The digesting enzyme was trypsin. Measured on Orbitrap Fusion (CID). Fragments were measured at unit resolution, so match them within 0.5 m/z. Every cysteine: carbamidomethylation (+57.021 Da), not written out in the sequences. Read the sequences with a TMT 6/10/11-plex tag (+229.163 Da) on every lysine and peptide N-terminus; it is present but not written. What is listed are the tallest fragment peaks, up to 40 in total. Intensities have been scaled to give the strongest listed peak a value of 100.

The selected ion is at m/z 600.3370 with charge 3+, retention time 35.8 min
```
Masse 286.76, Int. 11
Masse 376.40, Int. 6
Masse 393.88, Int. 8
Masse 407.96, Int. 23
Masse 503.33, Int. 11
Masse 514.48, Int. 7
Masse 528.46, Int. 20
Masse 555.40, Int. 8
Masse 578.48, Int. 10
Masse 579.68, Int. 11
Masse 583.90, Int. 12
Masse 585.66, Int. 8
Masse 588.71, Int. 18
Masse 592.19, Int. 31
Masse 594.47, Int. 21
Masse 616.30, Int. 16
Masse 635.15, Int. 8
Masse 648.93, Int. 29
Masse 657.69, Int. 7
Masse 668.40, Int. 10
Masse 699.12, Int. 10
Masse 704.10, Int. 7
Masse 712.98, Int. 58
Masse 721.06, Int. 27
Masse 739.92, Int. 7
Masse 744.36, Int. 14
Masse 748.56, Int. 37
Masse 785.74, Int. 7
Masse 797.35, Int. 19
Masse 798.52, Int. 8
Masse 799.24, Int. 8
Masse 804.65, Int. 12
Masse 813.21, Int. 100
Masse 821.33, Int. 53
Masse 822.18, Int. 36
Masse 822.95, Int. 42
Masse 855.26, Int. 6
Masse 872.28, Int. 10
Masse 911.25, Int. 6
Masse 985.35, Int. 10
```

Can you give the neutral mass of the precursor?
Result 1797.989 Da; calc: (m/z − 1.00728) × 3.

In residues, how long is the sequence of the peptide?
Residue count: 13.

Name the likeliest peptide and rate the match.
{"EGRLELQQLQAER": "99%"}

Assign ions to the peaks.
* 813.21 = b12^2
* 712.98 = b10^2
* 748.56 = b11^2
* 592.19 = b8^2
* 648.93 = b9^2
* 721.06 = y12^2
* 407.96 = b5^2
* 594.47 = p-H2O^3
* 528.46 = b7^2
* 797.35 = b5-NH3
* 616.30 = y5
* 744.36 = y6
* 286.76 = b3^2
* 503.33 = y4
* 985.35 = y8
* 872.28 = y7
* 668.40 = b4-NH3
* 798.52 = b5-NH3 iso1
* 704.10 = b10-H2O^2

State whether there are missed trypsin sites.
Uncut after R3; total 1.

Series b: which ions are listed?
b3, b5, b7, b8, b9, b10, b11 and b12.